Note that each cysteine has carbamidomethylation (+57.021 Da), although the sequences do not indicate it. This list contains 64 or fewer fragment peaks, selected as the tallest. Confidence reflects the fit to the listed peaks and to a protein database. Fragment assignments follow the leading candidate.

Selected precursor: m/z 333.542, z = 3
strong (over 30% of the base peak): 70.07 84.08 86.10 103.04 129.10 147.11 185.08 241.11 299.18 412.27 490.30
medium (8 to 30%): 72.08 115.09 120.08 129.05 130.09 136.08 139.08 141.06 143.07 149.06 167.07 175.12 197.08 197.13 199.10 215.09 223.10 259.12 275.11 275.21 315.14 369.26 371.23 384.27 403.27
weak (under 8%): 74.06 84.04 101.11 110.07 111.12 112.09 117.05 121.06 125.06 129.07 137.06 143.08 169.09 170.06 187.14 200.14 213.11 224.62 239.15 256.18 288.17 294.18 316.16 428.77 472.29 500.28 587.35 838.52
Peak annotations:
147.11: y1+ +K
74.06: y1++
275.21: y2+ +K
403.27: y4+ +GA
490.30: y5+ +S
587.35: y6+ +P
294.18: y6++
428.77: y8++ +RL
143.08: b1+ +(+43.01)-V
299.18: b2+ +R
412.27: b3+ +L
129.10: y1-H2O+
130.09: y1-NH3+
472.29: y5-H2O+
838.52: y8-H2O+
115.09: a1+
384.27: a3+
129.07: internal-GA
200.14: internal-AK
70.07: imm(P)
72.08: imm(V)
84.08: imm(K-NH3)
86.10: imm(L/I)
101.11: imm(K)
112.09: imm(R-NH3)
Top hit: (+43.01)-VRLPSGAKK
Confidence: 0.75
Other possibilities: anything else [0.25]
Precursor neutral mass: 997.604 Da

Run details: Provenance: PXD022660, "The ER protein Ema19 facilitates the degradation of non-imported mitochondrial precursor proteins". Organisms in this study: Chlamydomonas reinhardtii and Saccharomyces cerevisiae. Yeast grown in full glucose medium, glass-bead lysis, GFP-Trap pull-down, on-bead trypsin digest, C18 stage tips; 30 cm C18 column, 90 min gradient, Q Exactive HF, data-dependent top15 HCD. Sample details: material: cell lysate; medium: full medium with 2% glucose; extract: GFP-Trap co-immunoprecipitation, on-bead tryptic digest. For digestion, trypsin was used. Data acquired on Q Exactive HF. Multiply charged fragments may be listed at their singly charged m/z, since the data were charge-deconvoluted.